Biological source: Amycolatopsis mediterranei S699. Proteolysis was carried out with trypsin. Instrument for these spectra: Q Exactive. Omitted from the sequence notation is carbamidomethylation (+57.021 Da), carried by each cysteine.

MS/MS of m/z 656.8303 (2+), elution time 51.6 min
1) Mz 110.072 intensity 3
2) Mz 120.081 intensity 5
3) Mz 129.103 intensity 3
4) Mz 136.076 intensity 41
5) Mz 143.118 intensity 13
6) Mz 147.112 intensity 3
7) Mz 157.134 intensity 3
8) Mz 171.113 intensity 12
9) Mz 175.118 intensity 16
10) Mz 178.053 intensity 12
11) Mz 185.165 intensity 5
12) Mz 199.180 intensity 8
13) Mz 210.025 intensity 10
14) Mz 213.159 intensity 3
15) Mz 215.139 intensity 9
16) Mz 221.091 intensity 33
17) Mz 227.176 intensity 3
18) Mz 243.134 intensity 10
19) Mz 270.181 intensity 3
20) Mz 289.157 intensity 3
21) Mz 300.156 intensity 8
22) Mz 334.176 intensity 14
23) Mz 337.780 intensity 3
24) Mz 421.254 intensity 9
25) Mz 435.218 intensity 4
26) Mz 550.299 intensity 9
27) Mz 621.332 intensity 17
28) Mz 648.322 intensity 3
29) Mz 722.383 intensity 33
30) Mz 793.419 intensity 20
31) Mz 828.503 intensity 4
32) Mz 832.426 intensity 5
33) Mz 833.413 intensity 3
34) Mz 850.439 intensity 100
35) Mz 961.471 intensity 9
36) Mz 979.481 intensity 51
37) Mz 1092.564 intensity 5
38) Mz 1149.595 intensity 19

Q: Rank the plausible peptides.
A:
- YGLEGATAEFVR (near certain)

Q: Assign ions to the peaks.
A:
175.118: y1
421.254: y3
550.299: y4
621.332: y5
722.383: y6
793.419: y7
850.439: y8
979.481: y9
1092.564: y10
1149.595: y11
221.091: b2
334.176: b3
832.426: y8-H2O
833.413: y8-NH3
961.471: y9-H2O
648.322: precursor-NH3^2
143.118: int(GL-CO)
171.113: int(GL)
215.139: int(LE-CO)
243.134: int(LE)
300.156: int(GLE)
120.081: imm. F
136.076: imm. Y

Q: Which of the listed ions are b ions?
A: b2 and b3.